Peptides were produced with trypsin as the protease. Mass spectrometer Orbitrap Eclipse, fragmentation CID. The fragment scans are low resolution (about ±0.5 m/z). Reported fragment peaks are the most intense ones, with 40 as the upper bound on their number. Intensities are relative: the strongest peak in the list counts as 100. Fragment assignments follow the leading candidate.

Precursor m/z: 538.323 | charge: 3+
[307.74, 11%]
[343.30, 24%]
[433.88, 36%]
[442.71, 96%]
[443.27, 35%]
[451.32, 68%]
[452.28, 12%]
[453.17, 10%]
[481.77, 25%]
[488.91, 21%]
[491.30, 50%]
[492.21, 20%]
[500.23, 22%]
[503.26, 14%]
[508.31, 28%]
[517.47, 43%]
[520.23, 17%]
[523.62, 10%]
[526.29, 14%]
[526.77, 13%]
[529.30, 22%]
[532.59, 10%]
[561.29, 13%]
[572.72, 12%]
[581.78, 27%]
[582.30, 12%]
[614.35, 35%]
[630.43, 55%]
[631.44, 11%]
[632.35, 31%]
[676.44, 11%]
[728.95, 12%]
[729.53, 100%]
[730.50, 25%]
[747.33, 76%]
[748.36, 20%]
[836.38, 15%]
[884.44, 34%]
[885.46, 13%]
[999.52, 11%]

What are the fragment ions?
y4 561.29, y5 +A 632.35, y6 +D 747.33, y7 +H 884.44, y7 2+ 442.71, b2 +[+304.2071]-VL 517.47, b3 +L 630.43, b4 +V 729.53, b5 2+ +H 433.88, b6 2+ +D 491.30, b7 2+ +A 526.77, p-H2O 3+ 532.59, b3 iso1 631.44, b4 iso1 730.50, y6 iso1 748.36, y7 iso1 885.46

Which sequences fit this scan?
* [+304.2071]-VLLVHDAC[+57.0215]LLR (high, 99%)

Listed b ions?
b2, b3, b4, b5, b6 and b7.

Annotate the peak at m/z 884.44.
The ion y7 accounts for m/z 884.44: the last 7 residues (HDACLLR), charge 1+.

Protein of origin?
Putative two-component system response regulator (KY5_2385, A0A291Q7D1), residues 4 to 14.

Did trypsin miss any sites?
It has none.